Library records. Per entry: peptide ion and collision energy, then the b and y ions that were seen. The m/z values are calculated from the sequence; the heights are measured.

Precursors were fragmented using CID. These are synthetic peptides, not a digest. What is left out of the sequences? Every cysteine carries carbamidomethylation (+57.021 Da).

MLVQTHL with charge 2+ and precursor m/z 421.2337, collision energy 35
[
597.34;100 <y5+>
245.13;41 <b2+>
498.27;20 <y4+>
710.37;18 <b6+>
344.20;11 <b3+>
355.69;8 <b6++>
370.21;8 <y3+>
299.17;6 <y5++>
269.16;2 <y2+>
472.26;2 <b4+>
]

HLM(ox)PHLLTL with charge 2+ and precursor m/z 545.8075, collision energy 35
[
429.74;100 <b7++>
480.26;93 <b8++>
373.19;84 <b6++>
858.47;24 <b7+>
745.38;22 <b6+>
632.30;19 <b5+>
316.65;17 <b5++>
233.15;16 <y2+>
398.19;13 <b3+>
251.15;10 <b2+>
693.43;10 <y6+>
840.46;9 <y7+>
346.23;5 <y3+>
953.55;3 <y8+>
420.74;2 <y7++>
459.32;2 <y4+>
596.38;2 <y5+>
347.22;1 <y6++>
477.28;1 <y8++>
]

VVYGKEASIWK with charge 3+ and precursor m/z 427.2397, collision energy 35
[
541.29;100 <y9++>
590.82;46 <y10++>
199.14;42 <b2+>
459.76;19 <y8++>
333.19;6 <y2+>
533.31;6 <y4+>
362.21;2 <b3+>
374.21;2 <b7++>
417.72;2 <b8++>
446.28;2 <y3+>
]

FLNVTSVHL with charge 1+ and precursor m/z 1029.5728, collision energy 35
[
898.48;100 <b8+>
761.42;26 <b7+>
556.31;17 <y5+>
769.42;15 <y7+>
455.26;12 <y4+>
662.35;7 <b6+>
575.32;6 <b5+>
655.38;6 <y6+>
368.23;5 <y3+>
375.20;5 <b3+>
474.27;5 <b4+>
882.50;2 <y8+>
]

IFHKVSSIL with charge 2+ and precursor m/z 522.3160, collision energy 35
[
456.77;100 <b8++>
392.24;96 <y7++>
465.77;55 <y8++>
783.47;39 <y7+>
646.41;15 <y6+>
398.22;13 <b3+>
261.16;8 <b2+>
912.53;8 <b8+>
625.38;7 <b5+>
712.41;7 <b6+>
313.19;6 <b5++>
245.19;4 <y2+>
400.23;4 <b7++>
799.45;4 <b7+>
356.71;2 <b6++>
419.25;2 <y4+>
930.54;2 <y8+>
]

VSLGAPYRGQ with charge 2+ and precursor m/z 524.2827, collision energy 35
[
620.32;100 <y5+>
428.25;29 <b5+>
431.23;29 <y8++>
748.37;22 <y7+>
310.66;17 <y5++>
691.35;10 <y6+>
861.46;6 <y8+>
474.75;4 <y9++>
357.21;3 <b4+>
187.11;2 <b2+>
346.18;2 <y6++>
844.47;2 <b8+>
901.49;2 <b9+>
360.20;1 <y3+>
948.49;1 <y9+>
]

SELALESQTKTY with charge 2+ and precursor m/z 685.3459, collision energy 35
[
594.81;100 <b11++>
1087.56;88 <b10+>
283.13;46 <y2+>
1188.61;40 <b11+>
643.33;23 <b6+>
727.36;18 <y6+>
959.47;17 <b9+>
514.29;14 <b5+>
544.29;13 <b10++>
577.31;12 <y10++>
856.40;12 <y7+>
858.42;11 <b8+>
411.22;10 <y3+>
512.27;10 <y4+>
401.20;7 <b4+>
969.49;7 <y8+>
330.17;6 <b3+>
640.33;5 <y5+>
217.08;3 <b2+>
730.36;3 <b7+>
1040.53;3 <y9+>
1153.61;2 <y10+>
]

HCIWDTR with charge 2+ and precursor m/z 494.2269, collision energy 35
[
712.29;100 <b5+>
276.17;96 <y2+>
690.36;17 <y5+>
850.39;16 <y6+>
298.10;12 <b2+>
577.27;6 <y4+>
411.18;5 <b3+>
175.12;2 <y1+>
425.70;2 <y6++>
299.13;1 <b4++>
597.26;1 <b4+>
]

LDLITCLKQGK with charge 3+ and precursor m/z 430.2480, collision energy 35
[
530.81;100 <y9++>
588.33;31 <y10++>
417.73;29 <y7++>
474.27;26 <y8++>
229.12;15 <b2+>
342.20;5 <b3+>
230.65;1 <y4++>
455.29;1 <b4+>
]

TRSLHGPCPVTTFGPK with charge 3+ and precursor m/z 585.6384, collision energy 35
[
846.47;100 <y8+>
595.33;49 <b5+>
455.22;43 <b8++>
652.35;26 <b6+>
552.28;20 <y10++>
503.75;14 <b9++>
553.28;13 <b10++>
650.35;11 <y6+>
326.68;9 <b6++>
749.42;9 <y7+>
756.37;9 <b14++>
1006.50;9 <y9+>
458.27;8 <b4+>
258.16;7 <b2+>
298.17;6 <b5++>
549.30;6 <y5+>
375.21;5 <y7++>
423.74;5 <y8++>
649.32;5 <y12++>
301.19;4 <y3+>
345.19;3 <b3+>
448.26;3 <y4+>
727.86;3 <b13++>
804.90;3 <b15++>
909.44;3 <b8+>
1103.56;3 <y10+>
244.17;2 <y2+>
325.68;2 <y6++>
654.33;2 <b12++>
705.86;2 <y13++>
1160.58;2 <y11+>
]

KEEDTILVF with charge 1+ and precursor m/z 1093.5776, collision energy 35
[
928.50;100 <b8+>
829.43;30 <b7+>
716.35;19 <b6+>
502.21;6 <b4+>
603.26;2 <b5+>
387.19;1 <b3+>
]